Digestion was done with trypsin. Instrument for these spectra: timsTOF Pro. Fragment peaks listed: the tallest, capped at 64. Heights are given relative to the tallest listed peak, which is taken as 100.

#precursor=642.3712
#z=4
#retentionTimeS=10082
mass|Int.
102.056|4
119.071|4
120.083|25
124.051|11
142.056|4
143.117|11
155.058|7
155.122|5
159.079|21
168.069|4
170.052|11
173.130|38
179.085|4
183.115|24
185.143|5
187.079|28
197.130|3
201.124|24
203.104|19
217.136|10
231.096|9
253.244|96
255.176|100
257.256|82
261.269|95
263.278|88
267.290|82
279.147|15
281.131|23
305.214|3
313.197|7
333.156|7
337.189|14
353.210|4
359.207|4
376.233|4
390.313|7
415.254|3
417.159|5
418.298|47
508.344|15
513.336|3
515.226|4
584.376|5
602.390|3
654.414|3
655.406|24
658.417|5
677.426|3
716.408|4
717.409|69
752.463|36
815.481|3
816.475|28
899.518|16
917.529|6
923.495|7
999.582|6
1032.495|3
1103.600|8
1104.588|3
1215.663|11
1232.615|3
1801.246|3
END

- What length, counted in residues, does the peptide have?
  19 residues.

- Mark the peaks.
  102.06 (imm E), 120.08 (imm F), 305.21 (intact tag), 417.16 (int TEGE), 418.30 (b(1)), 508.34 (y(2)), 584.38 (b(3)-18), 602.39 (b(3)), 655.41 (y(3)), 717.41 (b(4)), 752.46 (y(4)), 816.48 (b(5)), 899.52 (b(6)-18), 917.53 (b(6)), 1103.60 (b(8)), 1232.62 (b(9))

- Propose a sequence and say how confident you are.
  [TMTpro]-LPSDVTEGEVISLGLPFGK[TMTpro]
Posterior probability: 0.99

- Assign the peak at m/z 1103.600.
  The peak at m/z 1103.600 belongs to b(8), i.e. the first 8 residues (LPSDVTEG), charge 1+.

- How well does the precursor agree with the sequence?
  Compared with the calculated m/z (642.3711), the error amounts to +0.2 ppm.

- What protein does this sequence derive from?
  Polypyrimidine tract-binding protein 1 (LOC113838085, A0A8C2LBW3), residues 65 to 83 (shared; other genes: 12).

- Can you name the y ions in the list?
  y2, y3 and y4.